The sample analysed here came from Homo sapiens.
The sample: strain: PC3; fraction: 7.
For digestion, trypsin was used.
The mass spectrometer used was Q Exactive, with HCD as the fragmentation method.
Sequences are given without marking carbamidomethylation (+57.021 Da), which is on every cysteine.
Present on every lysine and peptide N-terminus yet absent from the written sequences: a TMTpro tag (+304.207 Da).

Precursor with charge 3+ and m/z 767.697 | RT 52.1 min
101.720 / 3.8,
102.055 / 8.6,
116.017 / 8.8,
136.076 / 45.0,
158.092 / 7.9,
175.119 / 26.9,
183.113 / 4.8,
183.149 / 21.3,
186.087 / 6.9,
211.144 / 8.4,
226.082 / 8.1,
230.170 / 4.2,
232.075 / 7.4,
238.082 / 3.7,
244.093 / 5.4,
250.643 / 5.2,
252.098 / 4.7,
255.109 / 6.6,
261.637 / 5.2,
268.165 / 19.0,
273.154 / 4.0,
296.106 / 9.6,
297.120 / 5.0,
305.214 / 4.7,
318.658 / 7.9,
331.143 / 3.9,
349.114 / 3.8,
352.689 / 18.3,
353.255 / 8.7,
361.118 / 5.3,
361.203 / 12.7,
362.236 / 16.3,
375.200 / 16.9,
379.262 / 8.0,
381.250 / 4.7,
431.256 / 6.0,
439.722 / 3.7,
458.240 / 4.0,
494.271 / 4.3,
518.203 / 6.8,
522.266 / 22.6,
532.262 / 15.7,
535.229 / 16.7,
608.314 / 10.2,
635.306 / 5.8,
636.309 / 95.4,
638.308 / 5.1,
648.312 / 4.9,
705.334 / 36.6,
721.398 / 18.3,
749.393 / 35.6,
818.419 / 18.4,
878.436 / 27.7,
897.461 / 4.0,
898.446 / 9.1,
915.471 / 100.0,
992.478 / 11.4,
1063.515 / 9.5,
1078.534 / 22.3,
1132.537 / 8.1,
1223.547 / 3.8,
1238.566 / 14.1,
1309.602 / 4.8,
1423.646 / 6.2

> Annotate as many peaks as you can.
mz,ion
102.055,immonium E
136.076,immonium Y
158.092,y1-NH3
175.119,y1
183.149,PL-CO internal
186.087,NA internal
211.144,PL internal
226.082,EN-H2O internal
232.075,AC internal
244.093,EN internal
268.165,PLG internal
305.214,cleaved tag
331.143,GIC internal
361.118,CAE internal
362.236,b1
375.200,y3
381.250,PLGI internal
458.240,y8++
494.271,a2
518.203,y4-NH3
522.266,b2
535.229,y4
608.314,a3
636.309,b3
648.312,y5
705.334,y6
721.398,a4
749.393,b4
818.419,y7
878.436,b5
897.461,y8-H2O
898.446,y8-NH3
915.471,y8
992.478,b6
1063.515,b7
1078.534,y9
1223.547,b8
1238.566,y10
1309.602,y11
1423.646,y12

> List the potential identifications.
GCNIENACYPLGICAER, probability 99%

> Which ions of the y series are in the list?
y1, y3, y4, y5, y6, y7, y8, y9, y10, y11 and y12.

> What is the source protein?
Cytidine deaminase (CDA, P32320), residues 52 to 68.

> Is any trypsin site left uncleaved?
None.